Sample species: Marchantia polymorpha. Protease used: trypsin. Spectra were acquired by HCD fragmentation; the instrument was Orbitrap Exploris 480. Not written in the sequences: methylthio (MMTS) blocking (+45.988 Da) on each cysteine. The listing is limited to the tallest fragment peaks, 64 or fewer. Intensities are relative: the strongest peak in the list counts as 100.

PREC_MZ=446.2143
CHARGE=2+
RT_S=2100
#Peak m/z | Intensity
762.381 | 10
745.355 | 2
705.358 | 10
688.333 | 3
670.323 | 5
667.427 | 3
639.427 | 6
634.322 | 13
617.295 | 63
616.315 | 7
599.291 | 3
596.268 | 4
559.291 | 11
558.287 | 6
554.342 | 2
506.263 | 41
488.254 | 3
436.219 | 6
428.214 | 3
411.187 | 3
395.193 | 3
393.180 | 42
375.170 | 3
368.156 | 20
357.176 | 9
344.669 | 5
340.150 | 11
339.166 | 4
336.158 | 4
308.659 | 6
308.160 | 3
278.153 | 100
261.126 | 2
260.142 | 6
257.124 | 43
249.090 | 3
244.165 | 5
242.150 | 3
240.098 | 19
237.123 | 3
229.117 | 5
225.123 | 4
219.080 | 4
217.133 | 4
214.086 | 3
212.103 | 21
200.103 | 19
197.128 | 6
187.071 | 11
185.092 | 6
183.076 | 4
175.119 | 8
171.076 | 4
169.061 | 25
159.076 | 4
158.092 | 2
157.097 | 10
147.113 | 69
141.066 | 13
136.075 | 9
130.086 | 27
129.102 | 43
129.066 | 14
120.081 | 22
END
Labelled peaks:
ion	m/z
y1	147.113
y2	278.153
y3	393.180
y4	506.263
y5	634.322
y6	705.358
y7	762.381
b2	187.071
y1-H2O	129.102
y1-NH3	130.086
y2-H2O	260.142
y2-NH3	261.126
y3-H2O	375.170
y4-H2O	488.254
y5-H2O	616.315
y5-NH3	617.295
y5-H2O²⁺	308.659
y6-NH3	688.333
y6-NH3²⁺	344.669
y7-NH3	745.355
b2-H2O	169.061
b3-H2O	240.098
b4-H2O	368.156
b6-H2O	596.268
a2	159.076
GA internal	129.066
AQ internal	200.103
LD internal	229.117
QL internal	242.150
GAQ internal	257.124
QLD internal	357.176
AQLD internal	428.214
Proposed sequence: EGAQLDMK, confident, 99%
Error: -3.0 ppm | Matched intensity: 76% | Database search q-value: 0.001 | From protein: non-specific serine/threonine protein kinase (AXG93_723s1140, A0A176VD17) | Species: Marchantia polymorpha | Residues the ladder does not order: none